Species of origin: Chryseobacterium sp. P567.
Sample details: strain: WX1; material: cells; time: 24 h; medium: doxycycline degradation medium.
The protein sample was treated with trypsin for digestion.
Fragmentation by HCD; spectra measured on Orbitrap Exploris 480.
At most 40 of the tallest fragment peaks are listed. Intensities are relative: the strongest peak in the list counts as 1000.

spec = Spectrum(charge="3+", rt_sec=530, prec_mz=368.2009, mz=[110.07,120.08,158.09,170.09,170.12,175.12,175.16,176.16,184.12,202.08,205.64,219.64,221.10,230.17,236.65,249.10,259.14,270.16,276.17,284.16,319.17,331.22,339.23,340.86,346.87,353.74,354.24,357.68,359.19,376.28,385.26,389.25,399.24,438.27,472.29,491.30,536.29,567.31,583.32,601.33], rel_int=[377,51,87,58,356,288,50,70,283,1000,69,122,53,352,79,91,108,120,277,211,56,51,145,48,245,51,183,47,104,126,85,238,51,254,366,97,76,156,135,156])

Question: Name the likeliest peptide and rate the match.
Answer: {"[TMT6plex]-HAEM[Oxidation]ITR": "99%"}

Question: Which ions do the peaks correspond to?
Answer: y1 (175.12); y2 (276.17); y3 (389.25); y4 (536.29); b1++ (184.12); b2 (438.27); b2++ (219.64); b3 (567.31); b3++ (284.16); b4++ (357.68); y1-NH3 (158.09); y2-NH3 (259.14); y4-CH4SO (472.29); y5-CH4SO (601.33); a1 (339.23); p-CH4SO+++ (346.87); immonium H (110.07); cleaved tag (230.17)

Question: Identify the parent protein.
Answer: Gfo/Idh/MocA family oxidoreductase (EU348_05080, A0A411DJQ0, Chryseobacterium indologenes), residues 19 to 25.

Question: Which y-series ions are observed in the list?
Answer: y1, y2, y3 and y4.

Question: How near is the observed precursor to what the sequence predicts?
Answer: The calculated m/z equals 368.2007; accordingly, the error equals +0.5 ppm.